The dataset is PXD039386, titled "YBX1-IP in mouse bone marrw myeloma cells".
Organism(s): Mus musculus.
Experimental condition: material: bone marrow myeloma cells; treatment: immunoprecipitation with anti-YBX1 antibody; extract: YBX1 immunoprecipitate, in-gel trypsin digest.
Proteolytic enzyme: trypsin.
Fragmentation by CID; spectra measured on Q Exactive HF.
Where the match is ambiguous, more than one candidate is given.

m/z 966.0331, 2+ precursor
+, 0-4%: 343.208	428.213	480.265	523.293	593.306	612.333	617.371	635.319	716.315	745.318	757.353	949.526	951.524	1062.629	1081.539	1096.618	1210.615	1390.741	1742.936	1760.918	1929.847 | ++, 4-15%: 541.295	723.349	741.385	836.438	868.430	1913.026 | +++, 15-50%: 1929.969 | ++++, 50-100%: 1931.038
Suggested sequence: AVQEIAEQLLLENHPAR, almost certain, 99%
Mods: none; Explained intensity: 74%; Cleavages seen: 10 of 16; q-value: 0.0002; Measured neutral mass: 1930.052 Da; Residues the ladder does not order: A1-V2, Q3-E4, Q8-L9, E12-N13, P15-R17
Fragment ions: 1931.038 prec | 836.438 y7 | 723.349 y6 | 541.295 b5 | 741.385 b7 | 1760.918 y15 | 428.213 b4 | 1742.936 y15-H2O | 480.265 y4 | 949.526 y8 | 343.208 y3 | 612.333 b6 | 523.293 b5-H2O | 1390.741 y12